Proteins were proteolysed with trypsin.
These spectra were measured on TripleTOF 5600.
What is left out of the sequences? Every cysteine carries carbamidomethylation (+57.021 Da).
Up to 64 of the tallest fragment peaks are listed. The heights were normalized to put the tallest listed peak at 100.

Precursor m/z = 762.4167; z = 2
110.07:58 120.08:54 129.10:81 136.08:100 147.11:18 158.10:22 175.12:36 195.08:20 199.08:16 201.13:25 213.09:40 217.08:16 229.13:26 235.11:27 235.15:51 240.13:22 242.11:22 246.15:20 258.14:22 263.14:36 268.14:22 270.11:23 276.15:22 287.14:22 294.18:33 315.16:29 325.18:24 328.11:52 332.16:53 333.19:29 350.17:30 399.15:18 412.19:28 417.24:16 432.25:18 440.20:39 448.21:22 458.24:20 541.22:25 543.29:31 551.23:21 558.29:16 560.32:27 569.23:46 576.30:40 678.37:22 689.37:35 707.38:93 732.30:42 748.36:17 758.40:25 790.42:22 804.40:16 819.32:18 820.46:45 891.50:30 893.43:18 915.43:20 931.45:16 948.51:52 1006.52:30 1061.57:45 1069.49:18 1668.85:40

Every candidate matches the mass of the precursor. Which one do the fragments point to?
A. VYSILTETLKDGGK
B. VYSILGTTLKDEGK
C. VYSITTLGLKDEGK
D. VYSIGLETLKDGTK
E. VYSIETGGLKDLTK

B: VYSILGTTLKDEGK. Series b and y, matched ions: 6 for A, 9 for B, 7 for C, 5 for D and 5 for E.

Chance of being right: 0.99
Fragment assignments: 129.10 = y1-H2O, 136.08 = immonium Y, 147.11 = y1, 235.15 = a2, 263.14 = b2, 315.16 = y3-H2O, 332.16 = b3-H2O, 350.17 = b3, 448.21 = y4, 558.29 = y5-H2O, 576.30 = y5, 689.37 = y6, 790.42 = y7, 948.51 = y9, 1061.57 = y10
Probably co-isolated: SGSAHEYSSCPDDAIFQSVAR (3+), giving 432.25 = y4, 569.23 = b6, 707.38 = y6, 819.32 = b8, 820.46 = y7, 891.50 = y8, 1006.52 = y9